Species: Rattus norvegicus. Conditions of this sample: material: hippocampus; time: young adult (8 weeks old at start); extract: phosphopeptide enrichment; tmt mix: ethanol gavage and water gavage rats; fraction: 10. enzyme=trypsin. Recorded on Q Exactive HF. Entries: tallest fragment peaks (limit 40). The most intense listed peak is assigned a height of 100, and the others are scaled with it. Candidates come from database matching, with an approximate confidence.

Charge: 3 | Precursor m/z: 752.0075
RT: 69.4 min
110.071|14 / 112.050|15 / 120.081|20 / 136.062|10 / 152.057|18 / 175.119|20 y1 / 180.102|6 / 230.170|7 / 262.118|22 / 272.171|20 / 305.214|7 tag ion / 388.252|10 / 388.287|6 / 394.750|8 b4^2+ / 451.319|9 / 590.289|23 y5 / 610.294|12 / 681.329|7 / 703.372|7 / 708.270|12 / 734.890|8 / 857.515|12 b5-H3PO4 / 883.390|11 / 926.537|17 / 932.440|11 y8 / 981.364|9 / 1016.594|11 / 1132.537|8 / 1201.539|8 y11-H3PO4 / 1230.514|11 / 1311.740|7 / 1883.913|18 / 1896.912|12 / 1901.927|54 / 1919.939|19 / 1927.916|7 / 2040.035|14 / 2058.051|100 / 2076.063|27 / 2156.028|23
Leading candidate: (+304.21)-VLRDS(+79.97)S(+79.97)AENLDASQER
Assignment confidence: high, 90%
Formula: C79[13C]7H147N25[15N]2O39P2 | Monoisotopic mass: 2253.0000 Da | Precursor error: +0.3 ppm | Share of listed intensity explained: 14% | Bond coverage: 4 of 15 | Protein match: Bridge-like lipid transfer protein family member 3A (Bltp3a, A0A8I5ZTR4) | Residues: 930-945 | Taxon: Rattus norvegicus | Precursor neutral mass: 2253.001 Da